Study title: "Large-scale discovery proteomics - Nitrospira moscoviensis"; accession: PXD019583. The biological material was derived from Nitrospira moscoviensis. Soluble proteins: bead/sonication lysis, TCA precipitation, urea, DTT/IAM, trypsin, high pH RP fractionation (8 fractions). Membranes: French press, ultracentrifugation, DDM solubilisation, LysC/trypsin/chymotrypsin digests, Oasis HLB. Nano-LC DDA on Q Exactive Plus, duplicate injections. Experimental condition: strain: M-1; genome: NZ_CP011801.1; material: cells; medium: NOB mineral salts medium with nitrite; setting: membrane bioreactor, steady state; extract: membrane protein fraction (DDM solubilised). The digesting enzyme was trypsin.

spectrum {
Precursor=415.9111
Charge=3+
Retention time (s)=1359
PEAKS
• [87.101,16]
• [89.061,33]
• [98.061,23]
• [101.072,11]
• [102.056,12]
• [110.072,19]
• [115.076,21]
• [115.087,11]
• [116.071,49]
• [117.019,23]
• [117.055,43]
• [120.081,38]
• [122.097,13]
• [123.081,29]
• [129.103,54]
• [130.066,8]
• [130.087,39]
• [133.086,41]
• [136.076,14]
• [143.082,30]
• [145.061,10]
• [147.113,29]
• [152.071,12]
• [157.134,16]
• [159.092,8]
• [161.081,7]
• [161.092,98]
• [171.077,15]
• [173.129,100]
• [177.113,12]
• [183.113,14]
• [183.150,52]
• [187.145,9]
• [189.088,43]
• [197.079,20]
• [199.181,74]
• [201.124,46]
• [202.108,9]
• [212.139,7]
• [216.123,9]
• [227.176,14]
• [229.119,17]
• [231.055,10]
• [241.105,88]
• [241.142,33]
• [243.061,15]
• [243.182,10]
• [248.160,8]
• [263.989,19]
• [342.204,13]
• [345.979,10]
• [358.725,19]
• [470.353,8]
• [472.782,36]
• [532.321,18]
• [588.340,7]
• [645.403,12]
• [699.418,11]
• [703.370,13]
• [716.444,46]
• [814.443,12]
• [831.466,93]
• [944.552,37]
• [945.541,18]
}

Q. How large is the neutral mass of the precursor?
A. 1244.711 Da, which is the difference m/z − 1.00728 multiplied by 3.

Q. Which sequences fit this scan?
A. TSLLDAIRQTK
Reliability: 99%

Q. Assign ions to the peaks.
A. y1 = 147.11; y2 = 248.16; y4 = 532.32; y5 = 645.40; y6 = 716.44; y6++ = 358.73; y7 = 831.47; y8 = 944.55; y8++ = 472.78; b2 = 189.09; y1-H2O = 129.10; y1-NH3 = 130.09; y2-NH3++ = 116.07; y6-NH3 = 699.42; y7-NH3 = 814.44; b2-H2O = 171.08; a2 = 161.09; internal LLD = 342.20; Imm-Q = 101.07

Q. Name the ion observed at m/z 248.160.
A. m/z 248.160 is y2: the last 2 residues (TK), charge 1+.

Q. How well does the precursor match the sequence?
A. Error +2.1 ppm vs. calculated m/z 415.9102.

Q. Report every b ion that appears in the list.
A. b2.